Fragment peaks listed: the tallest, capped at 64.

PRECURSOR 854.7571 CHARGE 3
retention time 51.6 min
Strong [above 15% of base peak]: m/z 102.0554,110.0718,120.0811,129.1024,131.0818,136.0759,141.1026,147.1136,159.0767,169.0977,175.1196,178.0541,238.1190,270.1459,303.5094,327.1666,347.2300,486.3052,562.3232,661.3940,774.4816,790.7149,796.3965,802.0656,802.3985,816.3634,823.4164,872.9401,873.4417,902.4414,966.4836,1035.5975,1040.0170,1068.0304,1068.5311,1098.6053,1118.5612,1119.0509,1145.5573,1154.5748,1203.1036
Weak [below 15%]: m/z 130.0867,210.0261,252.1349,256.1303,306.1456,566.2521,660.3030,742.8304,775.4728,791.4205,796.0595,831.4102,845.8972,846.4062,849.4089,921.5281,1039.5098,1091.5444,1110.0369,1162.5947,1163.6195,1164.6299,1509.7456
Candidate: ASPATGFADVHADEQNYIVTQSLK (very likely)
Mods: none
Calculated monoisotopic mass: 2561.2398 Da
Backbone bonds with an ion: 9 of 23
From protein: 2-oxoglutarate dehydrogenase E1 component (odhA, A0ABT6TET2)
Position in protein: 923-946
Precursor neutral mass: 2561.249 Da
Order not fixed by the main ion series: A1-S2, F7-D9, H11-Q21, S22-L23
Peak assignments: 102.0554 E immonium, 110.0718 H immonium, 120.0811 F immonium, 129.1024 y(1)-H2O, 130.0867 y(1)-NH3, 131.0818 a(2), 136.0759 Y immonium, 147.1136 y(1), 159.0767 b(2), 238.1190 b(3)-H2O, 252.1349 internal PAT-H2O, 256.1303 b(3), 270.1459 internal PAT, 306.1456 internal TGF, 327.1666 b(4), 347.2300 y(3), 802.0656 y(22)(3+), 823.4164 y(14)(2+), 872.9401 y(15)(2+), 873.4417 y(15)(2+) isotope, 1039.5098 y(18)(2+), 1040.0170 y(18)(2+) isotope, 1068.0304 y(19)(2+), 1068.5311 y(19)(2+) isotope, 1110.0369 y(20)-NH3(2+), 1118.5612 y(20)(2+), 1145.5573 y(21)-NH3(2+)

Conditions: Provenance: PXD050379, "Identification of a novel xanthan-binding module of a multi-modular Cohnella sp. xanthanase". Sample source (organism): Cohnella sp. Culture supernatants in LDS buffer, short NuPAGE run, in-gel trypsin digestion; nanoLC C18 110 min gradient on Q Exactive HF-X, positive DDA HCD; MaxQuant LFQ. Sample details: strain: 56 VKM B-36720; genome: JAZDQE000000000; material: culture supernatant (secretome); extract: in-gel tryptic digest. Proteolysis was carried out with trypsin. Fragmentation technique: HCD.